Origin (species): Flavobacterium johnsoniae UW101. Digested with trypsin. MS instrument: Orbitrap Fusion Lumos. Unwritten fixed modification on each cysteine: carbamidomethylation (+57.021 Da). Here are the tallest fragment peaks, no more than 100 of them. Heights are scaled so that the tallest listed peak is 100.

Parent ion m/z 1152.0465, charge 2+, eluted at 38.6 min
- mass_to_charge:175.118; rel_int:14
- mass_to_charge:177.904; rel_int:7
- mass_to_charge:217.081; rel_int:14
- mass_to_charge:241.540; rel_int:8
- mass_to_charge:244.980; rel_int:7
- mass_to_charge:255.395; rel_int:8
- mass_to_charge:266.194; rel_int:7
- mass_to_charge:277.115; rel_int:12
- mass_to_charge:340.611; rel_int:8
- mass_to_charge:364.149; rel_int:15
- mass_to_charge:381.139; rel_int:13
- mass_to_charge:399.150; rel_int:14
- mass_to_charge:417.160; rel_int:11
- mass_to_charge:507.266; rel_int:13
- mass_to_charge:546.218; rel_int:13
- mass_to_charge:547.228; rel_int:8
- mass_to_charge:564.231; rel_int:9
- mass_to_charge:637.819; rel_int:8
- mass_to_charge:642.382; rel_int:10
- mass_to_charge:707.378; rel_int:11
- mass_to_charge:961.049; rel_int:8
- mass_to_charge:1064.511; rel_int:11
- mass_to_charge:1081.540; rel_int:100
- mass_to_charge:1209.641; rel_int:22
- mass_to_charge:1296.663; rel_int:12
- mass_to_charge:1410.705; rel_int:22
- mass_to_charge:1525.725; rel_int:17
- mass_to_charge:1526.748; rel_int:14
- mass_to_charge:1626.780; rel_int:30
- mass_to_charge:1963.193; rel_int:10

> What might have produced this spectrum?
EASEFITDNSKPNYSIFNAR
Certainty: firm

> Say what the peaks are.
- y1 +R, 175.118
- y4 +FNA, 507.266
- y6 +SI, 707.378
- y9 +PNY, 1081.540
- y10 +K, 1209.641
- y11 +S, 1296.663
- y12 +N, 1410.705
- y13 +D, 1525.725
- y14 +T, 1626.780
- b4, 417.160
- b5 +F, 564.231
- y9-NH3, 1064.511
- b4-H2O, 399.150
- b5-H2O, 546.218
- internal SE, 217.081
- internal EF, 277.115
- internal SEF, 364.149

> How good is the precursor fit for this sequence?
We calculate m/z 1152.0506, so the error is -3.5 ppm.

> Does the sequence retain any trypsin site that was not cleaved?
Zero.

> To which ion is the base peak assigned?
For m/z 1081.540, the assignment is y9: the last 9 residues (PNYSIFNAR), charge 1+.